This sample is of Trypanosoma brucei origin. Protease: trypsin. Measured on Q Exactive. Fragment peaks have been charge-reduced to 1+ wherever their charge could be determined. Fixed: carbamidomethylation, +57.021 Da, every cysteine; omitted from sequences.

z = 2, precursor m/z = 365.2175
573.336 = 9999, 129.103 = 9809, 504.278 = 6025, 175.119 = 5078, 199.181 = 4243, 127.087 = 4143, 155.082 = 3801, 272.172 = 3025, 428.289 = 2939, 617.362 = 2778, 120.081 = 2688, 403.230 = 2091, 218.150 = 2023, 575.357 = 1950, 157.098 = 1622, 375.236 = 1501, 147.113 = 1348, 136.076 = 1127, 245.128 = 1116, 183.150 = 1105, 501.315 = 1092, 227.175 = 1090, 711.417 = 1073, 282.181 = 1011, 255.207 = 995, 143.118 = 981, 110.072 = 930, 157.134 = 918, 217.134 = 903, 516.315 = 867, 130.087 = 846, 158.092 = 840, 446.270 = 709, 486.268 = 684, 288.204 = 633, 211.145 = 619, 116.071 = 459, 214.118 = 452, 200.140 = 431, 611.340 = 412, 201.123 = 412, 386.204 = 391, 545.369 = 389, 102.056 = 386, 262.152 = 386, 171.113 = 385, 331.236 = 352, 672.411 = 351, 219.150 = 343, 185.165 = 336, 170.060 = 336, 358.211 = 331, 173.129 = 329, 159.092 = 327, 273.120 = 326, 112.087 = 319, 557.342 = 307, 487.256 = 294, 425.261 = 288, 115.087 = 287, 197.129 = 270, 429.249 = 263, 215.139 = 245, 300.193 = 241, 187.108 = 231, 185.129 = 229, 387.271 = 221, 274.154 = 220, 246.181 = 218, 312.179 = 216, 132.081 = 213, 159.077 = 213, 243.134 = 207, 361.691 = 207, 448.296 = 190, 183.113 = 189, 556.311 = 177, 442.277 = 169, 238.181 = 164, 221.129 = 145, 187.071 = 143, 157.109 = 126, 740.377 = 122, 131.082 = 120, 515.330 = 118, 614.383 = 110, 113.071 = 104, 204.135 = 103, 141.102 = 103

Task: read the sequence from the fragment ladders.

Precursor at m/z 365.2175 and 2+, hence neutral mass 728.420 Da.

The y ladder begins at 19.018 (water plus a proton) and is read from the C-terminus:
y1 147.113: +128.095 = K
y2 218.150: +71.037 = A
y3 331.236: +113.086 = L/I
y4 428.289: +97.053 = P
y5 575.357: +147.068 = F
y6 672.411: +97.054 = P
What remains between the final y ion and the whole peptide (MH+)? 57.02 = G

Assigned peptide GPFPIAK, theoretical mass 728.422 Da. The ladders do not distinguish L from I.

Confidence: firm
Marked peaks:
y1+: 147.113
y2+: 218.150
y3+: 331.236
y4+: 428.289
y5+: 575.357
y6+: 672.411
b2+: 155.082
y1-H2O+: 129.103
y1-NH3+: 130.087
y2-H2O+: 200.140
y2-NH3+: 201.123
a2+: 127.087
a3+: 274.154
internal PIA: 282.181
internal FPI: 358.211
internal FPIA: 429.249
Imm-F: 120.081